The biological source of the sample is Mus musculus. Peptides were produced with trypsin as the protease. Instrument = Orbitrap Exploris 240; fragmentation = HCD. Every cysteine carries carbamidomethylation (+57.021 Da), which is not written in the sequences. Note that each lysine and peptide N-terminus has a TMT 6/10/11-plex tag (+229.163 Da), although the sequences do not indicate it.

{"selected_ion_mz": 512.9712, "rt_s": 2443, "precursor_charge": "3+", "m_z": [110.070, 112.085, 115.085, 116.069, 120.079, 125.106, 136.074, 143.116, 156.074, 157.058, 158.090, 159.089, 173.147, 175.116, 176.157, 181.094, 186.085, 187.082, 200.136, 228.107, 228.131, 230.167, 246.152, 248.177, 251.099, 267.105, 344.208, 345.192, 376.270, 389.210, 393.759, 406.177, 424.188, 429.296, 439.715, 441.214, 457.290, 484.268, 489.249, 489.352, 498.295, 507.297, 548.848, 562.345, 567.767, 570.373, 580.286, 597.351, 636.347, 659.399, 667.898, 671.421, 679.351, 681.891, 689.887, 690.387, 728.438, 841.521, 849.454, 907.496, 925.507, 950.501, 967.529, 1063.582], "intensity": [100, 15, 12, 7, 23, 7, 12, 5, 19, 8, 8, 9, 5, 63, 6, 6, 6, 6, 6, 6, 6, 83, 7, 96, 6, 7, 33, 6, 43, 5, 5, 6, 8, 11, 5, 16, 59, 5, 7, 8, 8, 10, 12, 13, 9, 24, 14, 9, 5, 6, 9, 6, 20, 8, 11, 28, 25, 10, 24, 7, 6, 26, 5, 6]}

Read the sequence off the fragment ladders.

Precursor record: m/z 512.9712 | charge 3+ | neutral mass 1535.892 Da.

y series (read from the C-terminus; start 19.018, water plus a proton):
y1 175.116: +156.098 = R
y3 441.214: +266.098 = a gap that fits E + H (order open)
y? 967.529: +526.315 = an unresolved gap
What is left from the last y ion to MH+: 569.37 = an unresolved gap

With a proton (1.007) as the starting point, the b ladder from the N-terminus reads:
b1 344.208: +343.201 = N with the terminal +229.16
b2 457.290: +113.082 = L/I
b3 570.373: +113.083 = L/I
b4 671.421: +101.048 = T
b5 728.438: +57.017 = G
b6 841.521: +113.083 = L/I

b 841.521 plus y 441.214 differs from the neutral mass plus two protons by 255.17 = a gap that fits R + V (order open)

Putting the steps together: NLLTGL[255.17][266.098]R. This is not a full sequence. L is written for L/I.

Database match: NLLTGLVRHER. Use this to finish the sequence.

Gap 255.17 -> VR (255.170)
Gap 266.098 -> HE (266.102)
Its calculated mass is 1535.910 Da, and the precursor gives 1535.892.

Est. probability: 0.99
Peak labels:
* 175.116 = y1
* 441.214 = y3
* 967.529 = y8
* 484.268 = y8^2
* 597.351 = y10^2
* 344.208 = b1
* 457.290 = b2
* 570.373 = b3
* 671.421 = b4
* 728.438 = b5
* 841.521 = b6
* 548.848 = b8^2
* 681.891 = b10^2
* 158.090 = y1-NH3
* 424.188 = y3-NH3
* 580.286 = y4-NH3
* 679.351 = y5-NH3
* 849.454 = y7-NH3
* 950.501 = y8-NH3
* 1063.582 = y9-NH3
* 429.296 = a2
* 507.297 = precursor-NH3^3
* 267.105 = internal HE
* 110.070 = imm(H)
* 112.085 = imm(R-NH3)
* 230.167 = whole tag